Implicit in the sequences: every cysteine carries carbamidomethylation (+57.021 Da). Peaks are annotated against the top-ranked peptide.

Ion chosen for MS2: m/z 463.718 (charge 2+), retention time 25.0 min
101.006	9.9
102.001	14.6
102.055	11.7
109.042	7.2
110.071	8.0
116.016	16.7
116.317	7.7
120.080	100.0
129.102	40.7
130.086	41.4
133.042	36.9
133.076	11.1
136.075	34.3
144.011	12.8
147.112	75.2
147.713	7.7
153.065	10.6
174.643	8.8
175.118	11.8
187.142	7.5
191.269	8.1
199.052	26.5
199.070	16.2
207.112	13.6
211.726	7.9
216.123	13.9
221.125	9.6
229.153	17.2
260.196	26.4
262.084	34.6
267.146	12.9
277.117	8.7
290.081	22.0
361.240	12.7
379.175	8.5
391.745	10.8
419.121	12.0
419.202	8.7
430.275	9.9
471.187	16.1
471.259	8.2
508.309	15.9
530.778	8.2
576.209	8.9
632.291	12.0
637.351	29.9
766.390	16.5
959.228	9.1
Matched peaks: 120.080 imm. F; 147.112 y1; 130.086 y1-NH3; 129.102 y1-H2O; 133.042 a1; 262.084 a2; 637.351 y5; 260.196 y2; 290.081 b2; 766.390 y6; 508.309 y4; 361.240 y3; 419.121 b3; 102.055 imm. E; 277.117 internal-EF
Putative peptide: CEEFTLK
Estimated probability: 99%
Molecular formula: C40H63N9O14S
Backbone bonds with an ion: 6 of 6
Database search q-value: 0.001
Protein match: Fatty acid synthase subunit alpha (DASC09_027220, A0AAV5QKT0)
Position in protein: 1052-1058
Measured neutral mass: 925.421 Da

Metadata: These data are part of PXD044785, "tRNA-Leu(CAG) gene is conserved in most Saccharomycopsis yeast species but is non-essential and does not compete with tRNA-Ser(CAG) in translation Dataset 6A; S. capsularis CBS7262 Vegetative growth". Sample origin: Saccharomycopsis capsularis. The sample: strain: CBS7262; material: cells; time: vegetative growth, 3 days; medium: YPD agar. For digestion, trypsin was used. Acquisition: HCD on Q Exactive.